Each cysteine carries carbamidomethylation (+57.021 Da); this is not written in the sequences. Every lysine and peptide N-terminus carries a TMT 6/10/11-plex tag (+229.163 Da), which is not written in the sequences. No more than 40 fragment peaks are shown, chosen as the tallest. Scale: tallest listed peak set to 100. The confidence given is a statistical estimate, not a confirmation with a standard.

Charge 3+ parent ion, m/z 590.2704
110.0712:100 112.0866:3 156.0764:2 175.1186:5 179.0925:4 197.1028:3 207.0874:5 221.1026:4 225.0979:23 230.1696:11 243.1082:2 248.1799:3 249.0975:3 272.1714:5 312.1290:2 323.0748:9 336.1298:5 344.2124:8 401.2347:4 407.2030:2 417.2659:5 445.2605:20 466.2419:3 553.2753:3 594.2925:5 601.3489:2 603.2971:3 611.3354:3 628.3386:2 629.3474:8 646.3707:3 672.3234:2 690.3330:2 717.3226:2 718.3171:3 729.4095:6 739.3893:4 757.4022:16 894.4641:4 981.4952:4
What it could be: {"NTPSQHSHSIQHS[Phospho]": "70%", "NTPSQHSHS[Phospho]IQHS": "30%"}
Too few site-determining ions to place the modification firmly.
Protein's organism: Homo sapiens
Fragment annotation, taking the likeliest candidate:
m/z 110.0712: imm H
m/z 225.0979: y2-H3PO4
m/z 230.1696: tag ion
m/z 312.1290: SHS internal
m/z 323.0748: y2
m/z 344.2124: b1
m/z 417.2659: a2
m/z 445.2605: b2
m/z 466.2419: y4-H3PO4
m/z 553.2753: y5-H3PO4
m/z 594.2925: b9-H2O^2
m/z 601.3489: a4
m/z 603.2971: b9^2
m/z 611.3354: b4-H2O
m/z 629.3474: b4
m/z 690.3330: y6-H3PO4
m/z 729.4095: a5
m/z 739.3893: b5-H2O
m/z 757.4022: b5
m/z 894.4641: b6
m/z 981.4952: b7

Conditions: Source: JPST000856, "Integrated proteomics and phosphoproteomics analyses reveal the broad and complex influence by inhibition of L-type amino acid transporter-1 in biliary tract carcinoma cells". Sample origin: Homo sapiens. Recorded for this sample: strain: KKU-100; material: biliary tract cancer cells; extract: IMAC phosphopeptide enrichment. The digestion used trypsin. Recorded on Q Exactive.